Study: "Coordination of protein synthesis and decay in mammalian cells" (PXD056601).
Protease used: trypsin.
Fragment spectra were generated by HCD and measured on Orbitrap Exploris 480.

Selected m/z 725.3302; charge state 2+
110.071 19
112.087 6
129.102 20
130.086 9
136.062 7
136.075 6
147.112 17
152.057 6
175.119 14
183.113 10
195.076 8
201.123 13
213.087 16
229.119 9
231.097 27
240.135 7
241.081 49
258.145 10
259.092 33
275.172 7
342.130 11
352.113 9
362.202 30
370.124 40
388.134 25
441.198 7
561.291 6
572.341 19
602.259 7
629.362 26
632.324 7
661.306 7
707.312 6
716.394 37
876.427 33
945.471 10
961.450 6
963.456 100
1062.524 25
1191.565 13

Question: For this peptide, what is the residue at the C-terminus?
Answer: Lysine [K].

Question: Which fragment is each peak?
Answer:
129.102 → y1-H2O
130.086 → y1-NH3
147.112 → y1
183.113 → internal-LS-H2O
201.123 → internal-LS
229.119 → internal-EV
231.097 → a2
241.081 → b2-H2O
258.145 → y2-NH3
259.092 → b2
275.172 → y2
362.202 → y3
370.124 → b3-H2O
388.134 → b3
572.341 → y5
629.362 → y6
716.394 → y7
876.427 → y8
963.456 → y9
1062.524 → y10
1191.565 → y11

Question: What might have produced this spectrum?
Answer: EEEVSC(+57.02)SGPLSQK (high, 99%)

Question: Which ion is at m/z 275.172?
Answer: What appears at m/z 275.172 is y2, namely the last 2 residues (QK), charge 1+.

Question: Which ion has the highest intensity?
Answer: At m/z 963.456 the ion is y9, which denotes the last 9 residues (SCSGPLSQK), charge 1+.

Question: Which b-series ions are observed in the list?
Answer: b2 and b3.

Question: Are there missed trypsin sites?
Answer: None.